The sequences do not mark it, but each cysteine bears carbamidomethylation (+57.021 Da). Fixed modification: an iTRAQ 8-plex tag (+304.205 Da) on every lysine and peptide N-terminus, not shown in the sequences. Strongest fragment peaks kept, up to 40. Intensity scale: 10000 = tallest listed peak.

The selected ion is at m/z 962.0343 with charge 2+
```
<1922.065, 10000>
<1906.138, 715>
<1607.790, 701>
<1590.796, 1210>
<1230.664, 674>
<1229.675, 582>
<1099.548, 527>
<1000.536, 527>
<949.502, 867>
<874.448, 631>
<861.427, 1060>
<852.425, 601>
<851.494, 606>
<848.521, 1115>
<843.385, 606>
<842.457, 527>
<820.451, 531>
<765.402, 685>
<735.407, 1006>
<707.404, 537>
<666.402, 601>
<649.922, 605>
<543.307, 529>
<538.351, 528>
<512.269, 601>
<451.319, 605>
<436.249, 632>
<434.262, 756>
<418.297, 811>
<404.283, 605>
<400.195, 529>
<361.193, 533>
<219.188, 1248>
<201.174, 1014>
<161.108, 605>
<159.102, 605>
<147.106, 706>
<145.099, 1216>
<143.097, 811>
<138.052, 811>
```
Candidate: VSGFFASSLANSK
Confidence in the match: 90%
Modifications: only the fixed ones; Elemental formula: C73[13C]14H139N21[15N]2O25; Calculated mass: 1922.0723 Da; Precursor mass error: -9.5 ppm; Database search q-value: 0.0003; Protein: Senescence domain-containing protein (Ahy_Scaffold1g107119, A0A444WUM3); Protein positions: 346-358; Organism: Arachis hypogaea; Precursor neutral mass: 1922.054 Da
Marked peaks:
404.28 → b1+
451.32 → y1+
538.35 → y2+
842.46 → b5+
1000.54 → b7+

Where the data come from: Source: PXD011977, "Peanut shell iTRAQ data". The biological material was derived from Arachis hypogaea. The sample: run type: fraction series; material: shell; extract: high-pH reversed-phase peptide fraction; itraq channels: mixed treatment conditions. Enzyme: trypsin. Instrument of acquisition: TripleTOF 5600.